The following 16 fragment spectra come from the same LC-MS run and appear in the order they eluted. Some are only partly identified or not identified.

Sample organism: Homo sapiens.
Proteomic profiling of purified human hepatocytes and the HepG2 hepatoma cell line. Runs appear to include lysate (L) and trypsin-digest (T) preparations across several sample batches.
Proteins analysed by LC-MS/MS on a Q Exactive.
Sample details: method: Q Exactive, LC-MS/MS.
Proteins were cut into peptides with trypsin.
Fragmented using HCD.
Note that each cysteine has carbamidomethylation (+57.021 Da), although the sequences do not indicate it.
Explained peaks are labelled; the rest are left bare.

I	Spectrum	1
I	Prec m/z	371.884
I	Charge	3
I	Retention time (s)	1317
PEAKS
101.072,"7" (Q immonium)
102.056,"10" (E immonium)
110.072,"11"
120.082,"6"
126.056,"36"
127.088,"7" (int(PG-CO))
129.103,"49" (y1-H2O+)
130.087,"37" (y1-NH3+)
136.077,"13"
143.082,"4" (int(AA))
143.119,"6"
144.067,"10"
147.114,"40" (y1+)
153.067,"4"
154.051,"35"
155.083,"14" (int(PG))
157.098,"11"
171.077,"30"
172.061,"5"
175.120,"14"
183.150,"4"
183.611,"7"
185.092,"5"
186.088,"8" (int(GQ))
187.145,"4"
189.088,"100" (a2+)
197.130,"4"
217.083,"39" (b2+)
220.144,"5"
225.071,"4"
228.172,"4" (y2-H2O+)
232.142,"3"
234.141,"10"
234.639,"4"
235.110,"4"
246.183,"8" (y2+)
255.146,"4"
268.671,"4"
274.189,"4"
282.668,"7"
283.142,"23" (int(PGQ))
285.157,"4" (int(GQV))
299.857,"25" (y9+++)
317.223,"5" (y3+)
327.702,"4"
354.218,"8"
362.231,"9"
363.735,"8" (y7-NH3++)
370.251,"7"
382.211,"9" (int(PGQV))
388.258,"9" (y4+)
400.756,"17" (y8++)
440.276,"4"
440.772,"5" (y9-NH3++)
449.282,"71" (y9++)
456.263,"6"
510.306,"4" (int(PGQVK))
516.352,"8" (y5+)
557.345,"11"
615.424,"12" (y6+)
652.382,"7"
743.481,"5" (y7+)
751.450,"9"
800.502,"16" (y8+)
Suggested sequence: SEPGQVKAAVK (prob. 99%)
Backbone bonds with an ion: 9 of 10

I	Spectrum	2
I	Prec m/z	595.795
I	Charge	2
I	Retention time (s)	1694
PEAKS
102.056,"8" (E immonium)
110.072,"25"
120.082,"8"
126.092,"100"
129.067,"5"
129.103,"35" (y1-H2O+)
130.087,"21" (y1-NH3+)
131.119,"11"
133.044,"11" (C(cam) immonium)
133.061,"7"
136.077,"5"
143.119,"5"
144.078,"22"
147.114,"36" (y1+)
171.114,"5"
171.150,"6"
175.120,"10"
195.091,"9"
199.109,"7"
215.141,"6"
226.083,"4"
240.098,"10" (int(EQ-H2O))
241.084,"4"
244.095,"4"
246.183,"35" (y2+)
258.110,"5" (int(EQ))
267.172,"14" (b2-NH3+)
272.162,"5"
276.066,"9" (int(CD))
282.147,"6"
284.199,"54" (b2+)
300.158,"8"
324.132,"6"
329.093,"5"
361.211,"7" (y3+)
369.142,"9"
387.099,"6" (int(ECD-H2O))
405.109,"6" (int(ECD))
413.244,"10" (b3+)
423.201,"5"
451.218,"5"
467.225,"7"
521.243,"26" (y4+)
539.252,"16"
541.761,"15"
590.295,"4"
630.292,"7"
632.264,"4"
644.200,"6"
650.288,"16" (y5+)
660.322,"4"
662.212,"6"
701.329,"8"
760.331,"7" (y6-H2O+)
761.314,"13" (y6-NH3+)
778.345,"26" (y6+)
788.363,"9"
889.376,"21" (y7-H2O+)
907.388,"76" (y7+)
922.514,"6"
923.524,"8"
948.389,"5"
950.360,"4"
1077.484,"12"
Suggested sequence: (+42.01)-LKEQECDVK (prob. 65%) / LK(+42.01)EQECDVK (prob. 35%)
Too few site-determining ions to place the modification firmly.
Apparently also in the isolation window: ENCSAYYER (2+), giving y1+ 175.120, b2+ 244.095, y3+ 467.225, y4+ 630.292, y5+ 701.329, y6+ 788.363, y7+ 948.389

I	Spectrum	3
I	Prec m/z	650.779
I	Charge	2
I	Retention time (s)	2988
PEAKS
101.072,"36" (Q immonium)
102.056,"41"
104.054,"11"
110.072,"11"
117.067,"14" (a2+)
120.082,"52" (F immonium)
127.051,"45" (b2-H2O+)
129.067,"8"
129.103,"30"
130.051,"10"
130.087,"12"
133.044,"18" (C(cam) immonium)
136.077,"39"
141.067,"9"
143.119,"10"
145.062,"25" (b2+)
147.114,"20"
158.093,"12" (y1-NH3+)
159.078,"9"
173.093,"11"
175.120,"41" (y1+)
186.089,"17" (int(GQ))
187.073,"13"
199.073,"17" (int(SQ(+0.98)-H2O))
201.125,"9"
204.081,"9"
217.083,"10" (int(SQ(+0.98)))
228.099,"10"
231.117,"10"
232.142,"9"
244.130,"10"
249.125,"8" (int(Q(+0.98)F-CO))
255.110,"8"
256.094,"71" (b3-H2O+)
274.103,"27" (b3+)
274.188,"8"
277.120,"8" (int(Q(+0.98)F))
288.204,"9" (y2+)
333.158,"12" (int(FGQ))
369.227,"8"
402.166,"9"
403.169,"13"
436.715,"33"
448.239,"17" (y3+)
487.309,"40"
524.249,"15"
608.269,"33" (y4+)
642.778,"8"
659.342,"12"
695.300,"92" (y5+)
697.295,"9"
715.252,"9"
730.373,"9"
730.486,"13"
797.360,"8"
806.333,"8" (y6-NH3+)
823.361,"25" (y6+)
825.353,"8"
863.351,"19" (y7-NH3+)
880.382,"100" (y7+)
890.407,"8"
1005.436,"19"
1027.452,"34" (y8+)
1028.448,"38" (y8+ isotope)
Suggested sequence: GSQ(+0.98)FGQSCCLR (prob. 99%)
Backbone bonds with an ion: 9 of 10

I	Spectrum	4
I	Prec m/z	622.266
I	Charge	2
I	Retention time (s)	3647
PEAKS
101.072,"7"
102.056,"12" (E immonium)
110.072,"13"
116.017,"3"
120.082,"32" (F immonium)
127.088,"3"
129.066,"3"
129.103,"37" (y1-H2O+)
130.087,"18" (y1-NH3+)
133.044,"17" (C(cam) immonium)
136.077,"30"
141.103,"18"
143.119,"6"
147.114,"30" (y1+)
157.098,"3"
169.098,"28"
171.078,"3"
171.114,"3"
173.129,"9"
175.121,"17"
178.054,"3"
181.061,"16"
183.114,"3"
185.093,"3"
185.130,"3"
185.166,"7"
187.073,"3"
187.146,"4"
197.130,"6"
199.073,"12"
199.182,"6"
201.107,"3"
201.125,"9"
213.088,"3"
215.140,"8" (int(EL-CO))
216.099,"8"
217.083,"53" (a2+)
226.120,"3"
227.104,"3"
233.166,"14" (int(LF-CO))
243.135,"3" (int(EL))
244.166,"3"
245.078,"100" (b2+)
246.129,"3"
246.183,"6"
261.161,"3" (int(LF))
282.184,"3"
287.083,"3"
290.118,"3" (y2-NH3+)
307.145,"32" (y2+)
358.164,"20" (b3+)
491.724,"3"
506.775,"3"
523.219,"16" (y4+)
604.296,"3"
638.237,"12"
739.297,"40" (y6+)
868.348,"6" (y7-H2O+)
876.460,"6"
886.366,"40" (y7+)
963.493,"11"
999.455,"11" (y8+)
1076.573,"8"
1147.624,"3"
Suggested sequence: N(+0.98)ELFTDSECK (prob. 99%)
Backbone bonds with an ion: 6 of 9

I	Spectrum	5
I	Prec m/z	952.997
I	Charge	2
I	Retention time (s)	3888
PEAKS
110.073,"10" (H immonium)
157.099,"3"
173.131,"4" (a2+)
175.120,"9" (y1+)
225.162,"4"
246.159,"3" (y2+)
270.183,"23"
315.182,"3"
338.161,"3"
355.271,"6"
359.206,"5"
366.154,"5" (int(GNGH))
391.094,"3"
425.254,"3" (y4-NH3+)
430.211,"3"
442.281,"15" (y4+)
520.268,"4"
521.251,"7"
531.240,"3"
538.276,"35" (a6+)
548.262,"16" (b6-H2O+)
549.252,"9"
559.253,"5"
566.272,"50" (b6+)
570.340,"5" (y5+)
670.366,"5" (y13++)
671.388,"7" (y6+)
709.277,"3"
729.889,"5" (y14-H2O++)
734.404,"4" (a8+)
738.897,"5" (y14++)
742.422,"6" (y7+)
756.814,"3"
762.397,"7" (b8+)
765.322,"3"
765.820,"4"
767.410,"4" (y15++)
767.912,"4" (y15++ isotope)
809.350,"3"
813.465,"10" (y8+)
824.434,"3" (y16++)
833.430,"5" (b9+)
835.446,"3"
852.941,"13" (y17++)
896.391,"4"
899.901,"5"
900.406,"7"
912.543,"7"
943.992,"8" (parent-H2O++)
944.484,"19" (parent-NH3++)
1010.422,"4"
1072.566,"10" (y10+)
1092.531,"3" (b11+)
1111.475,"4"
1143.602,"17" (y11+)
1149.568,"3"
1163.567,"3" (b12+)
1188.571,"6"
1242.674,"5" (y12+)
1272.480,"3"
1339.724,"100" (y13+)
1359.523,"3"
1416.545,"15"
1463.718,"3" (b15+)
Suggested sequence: SIGNGHPVACVAATQPVAR (prob. 99%)
Backbone bonds with an ion: 15 of 18

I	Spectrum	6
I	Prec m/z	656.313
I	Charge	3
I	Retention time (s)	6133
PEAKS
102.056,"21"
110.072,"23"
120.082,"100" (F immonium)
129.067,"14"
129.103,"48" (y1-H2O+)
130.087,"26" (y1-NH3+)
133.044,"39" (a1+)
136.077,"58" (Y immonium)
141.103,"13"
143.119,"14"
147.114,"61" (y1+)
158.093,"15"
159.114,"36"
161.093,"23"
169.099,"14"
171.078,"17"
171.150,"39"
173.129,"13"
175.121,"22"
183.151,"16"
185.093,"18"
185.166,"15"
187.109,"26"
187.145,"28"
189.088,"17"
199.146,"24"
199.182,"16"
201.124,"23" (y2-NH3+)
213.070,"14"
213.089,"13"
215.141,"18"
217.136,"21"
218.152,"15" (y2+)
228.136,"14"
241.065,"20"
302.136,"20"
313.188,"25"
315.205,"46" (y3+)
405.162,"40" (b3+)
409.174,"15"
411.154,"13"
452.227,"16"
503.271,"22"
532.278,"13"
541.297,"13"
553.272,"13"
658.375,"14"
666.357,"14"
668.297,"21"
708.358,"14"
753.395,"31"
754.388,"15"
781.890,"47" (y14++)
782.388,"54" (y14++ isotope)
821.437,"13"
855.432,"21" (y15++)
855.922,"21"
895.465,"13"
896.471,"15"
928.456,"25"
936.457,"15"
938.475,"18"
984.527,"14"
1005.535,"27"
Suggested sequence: CPFPSRPDN(+0.98)GFVNYPAK (prob. 80%) / CPFPSRPDNGFVN(+0.98)YPAK (prob. 10%)
Too few site-determining ions to place the modification firmly.

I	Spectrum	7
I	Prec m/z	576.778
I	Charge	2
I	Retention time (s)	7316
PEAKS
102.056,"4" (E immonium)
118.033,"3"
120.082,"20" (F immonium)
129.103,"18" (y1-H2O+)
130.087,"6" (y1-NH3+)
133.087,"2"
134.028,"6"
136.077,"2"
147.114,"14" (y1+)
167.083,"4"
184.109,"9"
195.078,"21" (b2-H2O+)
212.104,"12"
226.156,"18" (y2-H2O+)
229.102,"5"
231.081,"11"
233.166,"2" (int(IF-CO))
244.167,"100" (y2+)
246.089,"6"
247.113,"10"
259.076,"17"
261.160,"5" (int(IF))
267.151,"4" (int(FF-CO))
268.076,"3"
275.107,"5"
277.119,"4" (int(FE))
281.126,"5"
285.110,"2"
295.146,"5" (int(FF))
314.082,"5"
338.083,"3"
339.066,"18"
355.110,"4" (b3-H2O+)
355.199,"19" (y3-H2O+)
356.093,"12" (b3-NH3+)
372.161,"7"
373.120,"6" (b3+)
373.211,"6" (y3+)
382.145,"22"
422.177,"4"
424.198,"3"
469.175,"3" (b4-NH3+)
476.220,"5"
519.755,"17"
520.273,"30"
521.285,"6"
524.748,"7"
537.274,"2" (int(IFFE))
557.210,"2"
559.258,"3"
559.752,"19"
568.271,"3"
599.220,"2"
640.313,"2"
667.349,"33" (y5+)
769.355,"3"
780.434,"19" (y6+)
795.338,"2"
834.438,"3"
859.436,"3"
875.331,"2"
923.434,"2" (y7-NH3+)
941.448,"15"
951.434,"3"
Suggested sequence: N(+0.98)PCIFFEPK (prob. 99%)
Backbone bonds with an ion: 5 of 8

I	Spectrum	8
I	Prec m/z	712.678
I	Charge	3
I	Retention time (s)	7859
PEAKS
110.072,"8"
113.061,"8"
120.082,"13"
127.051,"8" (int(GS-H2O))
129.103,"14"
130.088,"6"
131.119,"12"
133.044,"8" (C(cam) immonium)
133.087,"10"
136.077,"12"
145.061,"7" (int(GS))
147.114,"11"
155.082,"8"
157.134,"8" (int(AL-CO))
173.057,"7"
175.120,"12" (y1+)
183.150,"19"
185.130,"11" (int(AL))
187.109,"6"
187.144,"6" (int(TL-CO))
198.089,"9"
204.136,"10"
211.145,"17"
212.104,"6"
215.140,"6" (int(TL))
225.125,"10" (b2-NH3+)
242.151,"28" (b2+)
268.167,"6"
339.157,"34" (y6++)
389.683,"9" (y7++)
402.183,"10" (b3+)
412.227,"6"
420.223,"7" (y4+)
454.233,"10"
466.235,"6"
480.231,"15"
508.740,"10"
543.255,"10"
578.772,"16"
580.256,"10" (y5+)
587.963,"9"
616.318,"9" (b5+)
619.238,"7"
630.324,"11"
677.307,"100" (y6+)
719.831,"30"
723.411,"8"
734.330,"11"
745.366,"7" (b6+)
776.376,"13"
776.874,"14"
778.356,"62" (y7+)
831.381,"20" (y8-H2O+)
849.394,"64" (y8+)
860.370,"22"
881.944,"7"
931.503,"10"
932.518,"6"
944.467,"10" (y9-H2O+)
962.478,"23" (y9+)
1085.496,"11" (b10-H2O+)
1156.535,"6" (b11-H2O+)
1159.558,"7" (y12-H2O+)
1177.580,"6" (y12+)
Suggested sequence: IQCTLQ(+0.98)DVGSALATPCSSAR (prob. 99%)
Backbone bonds with an ion: 12 of 19

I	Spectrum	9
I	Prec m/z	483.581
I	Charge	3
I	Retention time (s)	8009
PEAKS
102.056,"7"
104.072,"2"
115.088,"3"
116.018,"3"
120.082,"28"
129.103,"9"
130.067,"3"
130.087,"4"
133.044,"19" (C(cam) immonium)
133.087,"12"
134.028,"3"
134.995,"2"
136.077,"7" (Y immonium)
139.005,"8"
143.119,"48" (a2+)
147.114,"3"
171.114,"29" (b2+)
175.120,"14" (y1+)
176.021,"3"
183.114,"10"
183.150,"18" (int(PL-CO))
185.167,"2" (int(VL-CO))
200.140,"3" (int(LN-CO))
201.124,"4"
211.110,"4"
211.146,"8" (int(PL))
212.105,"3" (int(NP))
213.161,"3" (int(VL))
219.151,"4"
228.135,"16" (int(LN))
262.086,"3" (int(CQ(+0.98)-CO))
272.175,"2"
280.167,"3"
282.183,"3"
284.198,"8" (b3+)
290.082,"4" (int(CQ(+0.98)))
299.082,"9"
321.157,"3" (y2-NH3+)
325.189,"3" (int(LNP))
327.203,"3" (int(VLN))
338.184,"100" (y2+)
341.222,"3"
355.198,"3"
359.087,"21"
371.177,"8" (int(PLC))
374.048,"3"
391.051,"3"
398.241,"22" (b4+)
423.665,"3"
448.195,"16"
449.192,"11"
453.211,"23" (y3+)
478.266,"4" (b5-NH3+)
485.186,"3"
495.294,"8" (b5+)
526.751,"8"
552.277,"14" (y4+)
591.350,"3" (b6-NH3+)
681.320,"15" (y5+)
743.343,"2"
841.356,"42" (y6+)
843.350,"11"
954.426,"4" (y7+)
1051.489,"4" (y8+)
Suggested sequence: AVLNPLCQ(+0.98)VDYR (prob. 99%)
Backbone bonds with an ion: 10 of 11

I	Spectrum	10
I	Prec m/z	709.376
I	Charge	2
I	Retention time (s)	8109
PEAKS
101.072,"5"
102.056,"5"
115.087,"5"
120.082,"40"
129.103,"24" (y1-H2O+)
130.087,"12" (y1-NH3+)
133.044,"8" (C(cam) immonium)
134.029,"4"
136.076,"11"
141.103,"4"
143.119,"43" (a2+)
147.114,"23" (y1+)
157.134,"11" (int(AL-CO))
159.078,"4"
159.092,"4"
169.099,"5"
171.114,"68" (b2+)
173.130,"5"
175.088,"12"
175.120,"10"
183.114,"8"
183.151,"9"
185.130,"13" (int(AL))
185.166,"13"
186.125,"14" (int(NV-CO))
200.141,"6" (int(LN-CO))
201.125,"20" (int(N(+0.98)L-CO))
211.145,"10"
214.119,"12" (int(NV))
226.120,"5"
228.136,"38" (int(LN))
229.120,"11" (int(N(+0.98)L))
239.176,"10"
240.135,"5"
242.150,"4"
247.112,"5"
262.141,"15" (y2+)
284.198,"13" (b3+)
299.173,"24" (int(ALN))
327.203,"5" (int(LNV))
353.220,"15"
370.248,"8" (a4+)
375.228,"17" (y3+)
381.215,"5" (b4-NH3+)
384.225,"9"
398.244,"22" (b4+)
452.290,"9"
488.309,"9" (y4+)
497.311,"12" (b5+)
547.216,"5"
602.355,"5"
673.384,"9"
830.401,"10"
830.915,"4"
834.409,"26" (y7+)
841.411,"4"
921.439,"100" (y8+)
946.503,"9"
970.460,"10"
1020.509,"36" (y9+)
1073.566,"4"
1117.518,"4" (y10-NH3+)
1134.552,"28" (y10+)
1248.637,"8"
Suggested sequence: VALNVSCAN(+0.98)LLDK (prob. 99%)
Backbone bonds with an ion: 9 of 12

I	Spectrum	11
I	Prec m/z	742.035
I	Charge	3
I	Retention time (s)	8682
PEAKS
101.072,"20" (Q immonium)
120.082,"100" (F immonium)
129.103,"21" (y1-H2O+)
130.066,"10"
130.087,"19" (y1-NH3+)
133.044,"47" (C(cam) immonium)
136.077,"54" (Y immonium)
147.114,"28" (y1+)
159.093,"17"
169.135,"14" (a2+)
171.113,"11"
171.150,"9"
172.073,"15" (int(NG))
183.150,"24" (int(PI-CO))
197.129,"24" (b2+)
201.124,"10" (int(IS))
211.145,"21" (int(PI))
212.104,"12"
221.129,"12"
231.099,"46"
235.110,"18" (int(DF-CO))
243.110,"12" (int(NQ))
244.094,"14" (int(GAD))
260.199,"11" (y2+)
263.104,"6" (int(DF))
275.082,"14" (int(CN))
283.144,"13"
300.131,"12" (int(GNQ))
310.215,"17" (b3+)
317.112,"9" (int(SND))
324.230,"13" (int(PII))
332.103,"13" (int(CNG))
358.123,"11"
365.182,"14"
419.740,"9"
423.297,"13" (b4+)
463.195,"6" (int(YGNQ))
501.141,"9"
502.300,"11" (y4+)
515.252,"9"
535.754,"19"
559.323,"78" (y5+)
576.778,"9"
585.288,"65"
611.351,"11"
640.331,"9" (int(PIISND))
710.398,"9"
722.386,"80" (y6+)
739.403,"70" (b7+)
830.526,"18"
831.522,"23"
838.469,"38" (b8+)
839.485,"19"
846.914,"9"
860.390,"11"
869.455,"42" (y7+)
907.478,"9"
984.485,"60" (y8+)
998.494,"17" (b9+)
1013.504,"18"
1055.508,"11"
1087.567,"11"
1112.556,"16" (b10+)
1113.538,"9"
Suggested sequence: VPIISNDVCNGADFYGNQIK (prob. 99%)
Backbone bonds with an ion: 14 of 19

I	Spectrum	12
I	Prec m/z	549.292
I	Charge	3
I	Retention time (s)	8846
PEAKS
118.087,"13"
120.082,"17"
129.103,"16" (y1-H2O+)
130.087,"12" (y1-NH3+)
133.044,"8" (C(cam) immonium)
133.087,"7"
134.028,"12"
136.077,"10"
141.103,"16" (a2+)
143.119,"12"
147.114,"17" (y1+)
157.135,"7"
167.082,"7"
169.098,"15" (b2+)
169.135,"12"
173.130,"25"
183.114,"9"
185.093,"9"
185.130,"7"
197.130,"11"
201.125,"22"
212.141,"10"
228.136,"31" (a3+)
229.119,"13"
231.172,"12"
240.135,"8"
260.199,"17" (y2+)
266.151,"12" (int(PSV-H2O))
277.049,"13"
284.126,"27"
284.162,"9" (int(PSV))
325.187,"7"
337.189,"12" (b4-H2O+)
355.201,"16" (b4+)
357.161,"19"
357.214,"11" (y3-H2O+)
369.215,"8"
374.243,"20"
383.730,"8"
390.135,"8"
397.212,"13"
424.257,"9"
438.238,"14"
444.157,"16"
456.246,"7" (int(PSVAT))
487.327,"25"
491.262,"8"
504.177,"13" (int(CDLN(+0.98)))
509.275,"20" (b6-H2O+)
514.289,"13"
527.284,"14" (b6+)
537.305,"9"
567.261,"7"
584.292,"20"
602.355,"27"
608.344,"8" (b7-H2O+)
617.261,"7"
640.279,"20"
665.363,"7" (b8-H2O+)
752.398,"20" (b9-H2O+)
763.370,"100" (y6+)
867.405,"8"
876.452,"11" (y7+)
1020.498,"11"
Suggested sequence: APSVATVGSICDLN(+0.98)LK (prob. 98%)
Backbone bonds with an ion: 7 of 15

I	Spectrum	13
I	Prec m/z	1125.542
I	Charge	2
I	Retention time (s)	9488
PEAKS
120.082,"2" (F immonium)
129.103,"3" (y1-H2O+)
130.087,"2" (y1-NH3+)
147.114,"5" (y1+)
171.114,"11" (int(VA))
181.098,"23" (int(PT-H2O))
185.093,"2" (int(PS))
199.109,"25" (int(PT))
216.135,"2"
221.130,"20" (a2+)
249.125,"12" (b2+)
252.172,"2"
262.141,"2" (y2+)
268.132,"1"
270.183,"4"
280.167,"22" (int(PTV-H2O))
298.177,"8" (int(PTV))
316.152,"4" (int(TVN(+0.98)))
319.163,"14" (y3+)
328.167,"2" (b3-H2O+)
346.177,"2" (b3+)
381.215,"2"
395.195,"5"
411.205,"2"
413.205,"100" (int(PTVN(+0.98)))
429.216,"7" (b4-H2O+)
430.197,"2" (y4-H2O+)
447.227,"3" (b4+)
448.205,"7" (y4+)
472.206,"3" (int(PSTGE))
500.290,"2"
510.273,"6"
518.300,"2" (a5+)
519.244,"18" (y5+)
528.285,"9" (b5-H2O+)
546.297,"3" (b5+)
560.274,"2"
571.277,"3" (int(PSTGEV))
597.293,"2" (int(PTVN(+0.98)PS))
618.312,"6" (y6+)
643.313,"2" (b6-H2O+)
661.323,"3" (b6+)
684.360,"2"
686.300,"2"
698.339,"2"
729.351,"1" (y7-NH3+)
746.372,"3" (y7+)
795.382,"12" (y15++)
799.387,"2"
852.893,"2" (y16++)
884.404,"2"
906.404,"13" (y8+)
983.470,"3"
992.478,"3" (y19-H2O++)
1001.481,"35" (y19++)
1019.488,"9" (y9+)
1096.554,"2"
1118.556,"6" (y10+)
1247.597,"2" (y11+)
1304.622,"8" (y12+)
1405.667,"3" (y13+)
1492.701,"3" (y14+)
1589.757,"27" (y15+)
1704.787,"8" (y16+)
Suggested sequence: TFPTVN(+0.98)PSTGEVICQVAEGDK (prob. 99%)
Backbone bonds with an ion: 19 of 20

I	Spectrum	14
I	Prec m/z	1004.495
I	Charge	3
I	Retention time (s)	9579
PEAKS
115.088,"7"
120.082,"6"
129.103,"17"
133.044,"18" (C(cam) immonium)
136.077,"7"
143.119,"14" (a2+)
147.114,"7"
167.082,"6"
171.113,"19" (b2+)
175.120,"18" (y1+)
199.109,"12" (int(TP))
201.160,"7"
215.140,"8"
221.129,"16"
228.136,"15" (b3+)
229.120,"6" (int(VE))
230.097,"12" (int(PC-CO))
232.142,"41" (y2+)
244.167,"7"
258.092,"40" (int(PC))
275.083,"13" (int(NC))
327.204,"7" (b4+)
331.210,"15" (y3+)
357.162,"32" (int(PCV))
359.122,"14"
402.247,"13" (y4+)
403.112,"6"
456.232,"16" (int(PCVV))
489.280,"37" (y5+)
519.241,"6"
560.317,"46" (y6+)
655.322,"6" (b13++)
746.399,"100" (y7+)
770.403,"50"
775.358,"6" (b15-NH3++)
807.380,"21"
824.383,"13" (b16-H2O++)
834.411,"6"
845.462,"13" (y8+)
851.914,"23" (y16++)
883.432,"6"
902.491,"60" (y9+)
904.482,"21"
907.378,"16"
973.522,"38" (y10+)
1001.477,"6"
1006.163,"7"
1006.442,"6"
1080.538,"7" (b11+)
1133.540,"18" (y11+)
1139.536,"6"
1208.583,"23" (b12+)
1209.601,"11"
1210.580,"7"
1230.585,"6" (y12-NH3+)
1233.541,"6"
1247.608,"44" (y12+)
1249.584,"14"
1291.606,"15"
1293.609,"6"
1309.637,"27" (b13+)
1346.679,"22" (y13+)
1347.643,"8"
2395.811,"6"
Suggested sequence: VAGVETQ(+0.98)HGSIQTPCVVNCAGVWASAVGR (prob. 95%) / VAGVETQHGSIQ(+0.98)TPCVVNCAGVWASAVGR (prob. 5%)
Too few site-determining ions to place the modification firmly.
Backbone bonds with an ion: 19 of 28

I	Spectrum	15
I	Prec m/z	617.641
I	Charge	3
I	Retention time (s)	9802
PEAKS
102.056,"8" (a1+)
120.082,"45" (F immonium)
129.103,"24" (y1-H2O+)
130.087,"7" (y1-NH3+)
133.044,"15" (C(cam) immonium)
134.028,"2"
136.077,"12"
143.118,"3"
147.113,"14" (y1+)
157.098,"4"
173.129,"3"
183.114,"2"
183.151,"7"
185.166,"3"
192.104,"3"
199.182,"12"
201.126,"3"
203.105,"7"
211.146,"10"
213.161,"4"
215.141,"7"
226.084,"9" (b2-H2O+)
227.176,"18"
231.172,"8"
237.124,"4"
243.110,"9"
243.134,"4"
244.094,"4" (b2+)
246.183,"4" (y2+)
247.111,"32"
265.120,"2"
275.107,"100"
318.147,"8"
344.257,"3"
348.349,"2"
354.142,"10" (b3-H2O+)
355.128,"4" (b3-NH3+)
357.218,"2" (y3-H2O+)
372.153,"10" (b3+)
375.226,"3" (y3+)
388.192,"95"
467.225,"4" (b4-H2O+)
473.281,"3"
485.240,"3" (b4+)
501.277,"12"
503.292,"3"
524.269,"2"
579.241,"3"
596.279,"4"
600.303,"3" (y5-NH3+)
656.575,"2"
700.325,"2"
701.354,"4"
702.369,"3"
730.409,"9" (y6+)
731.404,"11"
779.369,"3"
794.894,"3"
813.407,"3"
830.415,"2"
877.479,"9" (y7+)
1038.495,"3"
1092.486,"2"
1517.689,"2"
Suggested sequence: ENQLQ(+0.98)LSCFINQEVK (prob. 85%) / ENQLQLSCFIN(+0.98)QEVK (prob. 10%)
Too few site-determining ions to place the modification firmly.
Backbone bonds with an ion: 8 of 14

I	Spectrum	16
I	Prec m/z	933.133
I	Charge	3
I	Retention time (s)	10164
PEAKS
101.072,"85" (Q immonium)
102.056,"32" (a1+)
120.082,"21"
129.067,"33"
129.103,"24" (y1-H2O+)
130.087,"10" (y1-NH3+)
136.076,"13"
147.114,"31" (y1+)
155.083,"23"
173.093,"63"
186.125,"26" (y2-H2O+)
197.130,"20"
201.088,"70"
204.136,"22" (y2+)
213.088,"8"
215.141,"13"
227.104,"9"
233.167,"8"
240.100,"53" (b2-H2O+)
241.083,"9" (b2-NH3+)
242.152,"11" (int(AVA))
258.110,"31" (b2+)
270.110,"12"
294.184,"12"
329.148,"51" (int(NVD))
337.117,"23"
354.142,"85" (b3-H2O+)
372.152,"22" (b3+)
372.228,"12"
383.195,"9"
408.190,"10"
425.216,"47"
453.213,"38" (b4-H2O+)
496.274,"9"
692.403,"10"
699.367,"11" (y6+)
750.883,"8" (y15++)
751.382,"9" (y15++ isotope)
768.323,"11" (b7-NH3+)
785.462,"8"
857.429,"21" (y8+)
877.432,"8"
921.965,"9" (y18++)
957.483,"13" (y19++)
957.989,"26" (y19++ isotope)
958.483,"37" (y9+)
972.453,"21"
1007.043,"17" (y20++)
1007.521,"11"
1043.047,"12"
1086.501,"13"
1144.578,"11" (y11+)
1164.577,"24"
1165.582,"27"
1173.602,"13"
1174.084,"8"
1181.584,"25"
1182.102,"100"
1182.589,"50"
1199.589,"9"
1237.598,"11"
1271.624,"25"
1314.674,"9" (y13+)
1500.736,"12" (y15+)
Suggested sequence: Q(+0.98)QNVDQAVATLQGEGLSVTGTVCHVGK (prob. 85%)
Backbone bonds with an ion: 13 of 26